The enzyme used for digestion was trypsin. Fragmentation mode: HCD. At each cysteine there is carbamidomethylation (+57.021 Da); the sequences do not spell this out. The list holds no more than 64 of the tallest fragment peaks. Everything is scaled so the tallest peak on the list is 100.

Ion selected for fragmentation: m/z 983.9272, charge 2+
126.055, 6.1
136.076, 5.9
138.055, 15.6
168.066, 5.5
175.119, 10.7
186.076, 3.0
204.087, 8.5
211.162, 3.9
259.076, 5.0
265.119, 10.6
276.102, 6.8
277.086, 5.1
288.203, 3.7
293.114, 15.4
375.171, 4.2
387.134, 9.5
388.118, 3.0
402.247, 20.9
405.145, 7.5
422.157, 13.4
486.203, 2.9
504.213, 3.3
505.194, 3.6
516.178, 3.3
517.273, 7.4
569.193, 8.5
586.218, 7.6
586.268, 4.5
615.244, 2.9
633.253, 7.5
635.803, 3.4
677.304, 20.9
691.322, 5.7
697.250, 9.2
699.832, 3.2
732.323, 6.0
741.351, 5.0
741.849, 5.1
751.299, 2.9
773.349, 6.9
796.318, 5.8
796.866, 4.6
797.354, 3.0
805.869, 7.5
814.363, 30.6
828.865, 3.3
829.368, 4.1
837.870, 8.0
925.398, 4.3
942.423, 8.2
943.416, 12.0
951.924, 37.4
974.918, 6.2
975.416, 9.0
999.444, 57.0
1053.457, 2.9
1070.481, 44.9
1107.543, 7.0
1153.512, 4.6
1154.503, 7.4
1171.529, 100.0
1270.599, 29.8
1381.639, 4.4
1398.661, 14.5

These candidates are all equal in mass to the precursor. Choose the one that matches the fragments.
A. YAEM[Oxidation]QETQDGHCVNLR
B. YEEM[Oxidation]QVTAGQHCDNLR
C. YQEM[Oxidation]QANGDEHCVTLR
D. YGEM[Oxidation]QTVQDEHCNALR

B, peptide YEEM[Oxidation]QVTAGQHCDNLR. b and y ions that find a matching peak: 3 for A, 22 for B, 2 for C and 2 for D.

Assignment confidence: 99%
Peaks accounted for: 1171.53 -> y10, 999.44 -> y8, 1070.48 -> y9, 951.92 -> parent-CH4SO 2+, 814.36 -> y6, 1270.60 -> y11, 402.25 -> y3, 677.30 -> y5, 293.11 -> b2, 1398.66 -> y12, 422.16 -> b3, 175.12 -> y1, 265.12 -> a2, 387.13 -> int. EM[Oxidation]Q-H2O, 697.25 -> b5, 975.42 -> parent-NH3 2+, 569.19 -> b4, 942.42 -> y7, 837.87 -> y14 2+, 633.25 -> b5-CH4SO, 405.15 -> int. EM[Oxidation]Q, 805.87 -> y14-CH4SO 2+, 1154.50 -> y10-NH3, 517.27 -> y4, 773.35 -> y13 2+, 276.10 -> int. M[Oxidation]Q, 974.92 -> parent-H2O 2+, 732.32 -> b6-CH4SO, 136.08 -> immonium Y, 796.32 -> b6, 691.32 -> y12-NH3 2+, 277.09 -> int. EM[Oxidation], 741.85 -> y13-CH4SO 2+ isotope, 741.35 -> y13-CH4SO 2+, 259.08 -> int. EM[Oxidation]-H2O, 1153.51 -> y10-H2O, 586.27 -> y10 2+, 1381.64 -> y12-NH3, 925.40 -> y7-NH3, 375.17 -> int. M[Oxidation]QV, 829.37 -> y14-H2O 2+ isotope, 288.20 -> y2, 505.19 -> b4-CH4SO, 635.80 -> y11 2+, 504.21 -> int. EM[Oxidation]QV, 828.87 -> y14-H2O 2+, 699.83 -> y12 2+, 1053.46 -> y9-NH3